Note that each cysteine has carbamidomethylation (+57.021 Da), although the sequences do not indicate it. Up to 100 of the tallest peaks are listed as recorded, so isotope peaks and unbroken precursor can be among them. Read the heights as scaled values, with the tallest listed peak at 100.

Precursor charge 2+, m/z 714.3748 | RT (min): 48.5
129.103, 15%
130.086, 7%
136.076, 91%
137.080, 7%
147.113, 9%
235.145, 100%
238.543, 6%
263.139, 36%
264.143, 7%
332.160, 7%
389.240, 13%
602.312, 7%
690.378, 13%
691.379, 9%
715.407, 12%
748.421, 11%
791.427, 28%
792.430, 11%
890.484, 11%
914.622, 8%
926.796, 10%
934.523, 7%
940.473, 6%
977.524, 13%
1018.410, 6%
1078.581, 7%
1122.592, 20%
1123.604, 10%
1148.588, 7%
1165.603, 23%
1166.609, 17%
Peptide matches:
#1 VYSTSVTGSR[+0.9840]EIK	90%
Modifications: citrullination on R10; Monoisotopic mass: 1426.7304 Da; Precursor mass error: +3.3 ppm; Cleavages seen: 8 of 12; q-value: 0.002; Precursor neutral mass: 1426.735 Da
Explained peaks:
* 129.10 = y1-H2O
* 130.09 = y1-NH3
* 136.08 = immonium Y
* 137.08 = immonium Y isotope
* 147.11 = y1
* 235.15 = a2
* 263.14 = b2
* 264.14 = b2 isotope
* 332.16 = b3-H2O
* 389.24 = y3
* 690.38 = y6
* 691.38 = y6 isotope
* 791.43 = y7
* 792.43 = y7 isotope
* 890.48 = y8
* 977.52 = y9
* 1078.58 = y10
* 1148.59 = y11-NH3
* 1165.60 = y11
* 1166.61 = y11 isotope

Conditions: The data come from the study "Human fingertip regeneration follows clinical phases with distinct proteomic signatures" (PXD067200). Taxonomy: Homo sapiens. Protease used: trypsin. Tandem mass spectra were obtained on Q Exactive HF.